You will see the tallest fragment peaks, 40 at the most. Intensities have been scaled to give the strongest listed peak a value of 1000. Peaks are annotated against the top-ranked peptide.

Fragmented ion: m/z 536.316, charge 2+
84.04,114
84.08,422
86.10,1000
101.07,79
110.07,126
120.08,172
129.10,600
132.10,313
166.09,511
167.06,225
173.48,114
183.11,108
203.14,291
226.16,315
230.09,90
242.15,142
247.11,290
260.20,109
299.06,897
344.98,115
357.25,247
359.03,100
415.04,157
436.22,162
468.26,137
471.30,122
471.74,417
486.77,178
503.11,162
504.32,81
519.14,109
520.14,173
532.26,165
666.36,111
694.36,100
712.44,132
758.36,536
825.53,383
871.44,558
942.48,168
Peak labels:
132.10,y1
260.20,y2
357.25,y3
471.30,y4
712.44,y6
825.53,y7
247.11,b2
183.11,b2-CH4SO
504.32,precursor-CH4SO++
84.04,Imm-Q-NH3
84.08,Imm-K-NH3
86.10,Imm-L/I
101.07,Imm-Q
Likeliest peptide: VM[Oxidation]LQINPKL 0.99
Mods: oxidation on M2
Elemental formula: C48H86N12O13S
Theoretical neutral mass: 1070.6158 Da
Explained intensity: 33%
Backbone bonds with an ion: 6 of 8
Order not shown by the fragments: V1-M2, Q4-I5
Likely interfering peptide: RIM[Oxidation]DPEIAL (2+, m/z 537.29): y2 203.14, b4 532.26, b6 758.36, b7 871.44, b8 942.48

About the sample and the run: The sample originates from Homo sapiens. Sample details: run type: fraction series; strain: SK-N-MC expressing HLA-A*02:01; material: cells; health: Ewing sarcoma; treatment: interferon gamma; dose: 100 IU/mL; time: 24 h; extract: HLA class I peptides (bb7.2 immunoprecipitation); fraction: 3. The experiment did not involve protease digestion of the sample. The instrument was Orbitrap Fusion, and the fragmentation method was HCD.